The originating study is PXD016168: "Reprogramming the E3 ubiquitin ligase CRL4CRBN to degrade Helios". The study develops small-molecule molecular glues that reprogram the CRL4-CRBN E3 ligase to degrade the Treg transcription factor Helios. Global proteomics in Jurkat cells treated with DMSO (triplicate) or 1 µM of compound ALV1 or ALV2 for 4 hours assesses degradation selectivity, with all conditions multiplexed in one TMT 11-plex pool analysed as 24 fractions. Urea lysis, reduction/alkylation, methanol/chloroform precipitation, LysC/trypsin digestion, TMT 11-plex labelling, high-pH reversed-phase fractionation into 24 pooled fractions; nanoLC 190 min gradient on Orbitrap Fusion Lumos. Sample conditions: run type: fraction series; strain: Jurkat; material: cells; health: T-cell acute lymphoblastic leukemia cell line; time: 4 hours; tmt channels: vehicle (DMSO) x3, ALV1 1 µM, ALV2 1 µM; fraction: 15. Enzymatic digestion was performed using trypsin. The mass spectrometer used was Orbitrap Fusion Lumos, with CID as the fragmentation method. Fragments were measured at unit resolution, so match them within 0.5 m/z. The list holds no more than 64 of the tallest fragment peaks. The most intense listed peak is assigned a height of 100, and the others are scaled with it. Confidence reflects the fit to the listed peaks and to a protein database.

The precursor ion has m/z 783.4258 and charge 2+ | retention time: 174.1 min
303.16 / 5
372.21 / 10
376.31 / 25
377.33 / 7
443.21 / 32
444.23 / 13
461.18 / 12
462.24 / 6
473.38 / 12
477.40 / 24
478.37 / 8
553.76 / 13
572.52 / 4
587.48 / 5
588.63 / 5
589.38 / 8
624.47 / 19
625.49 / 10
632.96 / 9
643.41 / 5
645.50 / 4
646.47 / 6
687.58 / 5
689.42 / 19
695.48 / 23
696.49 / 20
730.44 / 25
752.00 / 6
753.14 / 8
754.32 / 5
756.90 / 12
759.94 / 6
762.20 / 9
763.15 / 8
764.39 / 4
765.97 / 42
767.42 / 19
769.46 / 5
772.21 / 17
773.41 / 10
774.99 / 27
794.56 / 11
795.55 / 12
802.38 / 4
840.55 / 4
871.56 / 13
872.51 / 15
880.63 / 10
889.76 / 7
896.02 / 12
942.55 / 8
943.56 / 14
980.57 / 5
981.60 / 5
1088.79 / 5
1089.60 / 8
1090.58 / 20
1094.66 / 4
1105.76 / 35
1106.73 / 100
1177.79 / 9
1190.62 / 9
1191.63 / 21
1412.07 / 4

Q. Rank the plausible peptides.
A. [Acetyl]-M[Oxidation]ISAPDVVAFTK[TMT6plex] - 99%

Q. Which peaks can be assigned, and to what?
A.
303.16 → b2
372.21 → b3-H2O
376.31 → y1
377.33 → y1 M+1
443.21 → b4-H2O
444.23 → b4-H2O M+1
461.18 → b4
477.40 → y2
478.37 → y2 M+1
624.47 → y3
695.48 → y4
794.56 → y5
871.56 → b8
942.55 → b9
1088.79 → y8-NH3
1089.60 → b10
1105.76 → y8
1190.62 → b11